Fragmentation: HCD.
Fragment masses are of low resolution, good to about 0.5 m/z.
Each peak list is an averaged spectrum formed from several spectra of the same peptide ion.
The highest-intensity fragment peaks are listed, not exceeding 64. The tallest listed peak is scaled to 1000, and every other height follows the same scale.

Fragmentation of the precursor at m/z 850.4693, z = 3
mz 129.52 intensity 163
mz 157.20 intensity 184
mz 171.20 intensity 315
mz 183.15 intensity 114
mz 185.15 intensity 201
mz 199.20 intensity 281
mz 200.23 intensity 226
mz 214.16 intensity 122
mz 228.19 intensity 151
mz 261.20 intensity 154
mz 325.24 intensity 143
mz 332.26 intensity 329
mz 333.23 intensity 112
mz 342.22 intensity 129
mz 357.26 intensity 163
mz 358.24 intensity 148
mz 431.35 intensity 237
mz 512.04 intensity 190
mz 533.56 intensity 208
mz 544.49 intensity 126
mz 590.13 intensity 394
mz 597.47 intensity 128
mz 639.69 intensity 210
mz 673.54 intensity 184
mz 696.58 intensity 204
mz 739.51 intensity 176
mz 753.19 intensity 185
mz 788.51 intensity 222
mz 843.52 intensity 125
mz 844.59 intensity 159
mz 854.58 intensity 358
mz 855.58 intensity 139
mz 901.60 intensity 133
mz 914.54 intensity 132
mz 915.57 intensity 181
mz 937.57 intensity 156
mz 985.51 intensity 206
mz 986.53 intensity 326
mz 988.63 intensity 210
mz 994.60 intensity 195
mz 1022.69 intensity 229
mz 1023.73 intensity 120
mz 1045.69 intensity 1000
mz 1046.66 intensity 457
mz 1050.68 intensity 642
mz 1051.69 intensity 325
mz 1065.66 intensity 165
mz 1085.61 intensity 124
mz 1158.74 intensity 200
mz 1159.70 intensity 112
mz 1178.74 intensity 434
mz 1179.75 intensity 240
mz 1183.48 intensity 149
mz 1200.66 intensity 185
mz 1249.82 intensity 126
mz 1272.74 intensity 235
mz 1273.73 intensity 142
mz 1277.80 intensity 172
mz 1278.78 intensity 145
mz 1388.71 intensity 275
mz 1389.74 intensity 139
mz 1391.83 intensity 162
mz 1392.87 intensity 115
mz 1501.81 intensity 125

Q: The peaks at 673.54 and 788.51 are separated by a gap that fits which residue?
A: The observed gap, 114.97, agrees with the residue mass of aspartate (D), 115.03.

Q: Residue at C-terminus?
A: K (lysine).

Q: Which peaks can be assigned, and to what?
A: 157.20 a2, 185.15 b2, 214.16 a3, 261.20 y2, 332.26 y3, 357.26 b4, 431.35 y4, 544.49 y5, 590.13 b11++, 639.69 b12++, 673.54 y6, 696.58 b13++, 739.51 b7, 753.19 b14++, 788.51 y7, 844.59 prec-H2O+++, 854.58 b8, 855.58 b8 13C, 901.60 y8, 988.63 y9, 994.60 b19-H2O++, 1022.69 a10, 1045.69 y10, 1046.66 y10 13C, 1050.68 b10, 1051.69 b10 13C, 1158.74 y11, 1159.70 y11 13C, 1178.74 b11, 1179.75 b11 13C, 1183.48 y22++, 1272.74 y12, 1273.73 y12 13C, 1277.80 b12, 1278.78 b12 13C, 1391.83 b13, 1392.87 b13 13C

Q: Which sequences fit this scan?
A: IAGDLLRDPVQVNIGSIDELVANK
Confidence: secure

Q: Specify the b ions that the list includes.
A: b2, b4, b7, b8, b10, b11, b12, b13 and b14.

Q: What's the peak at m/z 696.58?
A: The ion b13++ gives the peak at m/z 696.58; it corresponds to the first 13 residues (IAGDLLRDPVQVN), charge 2+.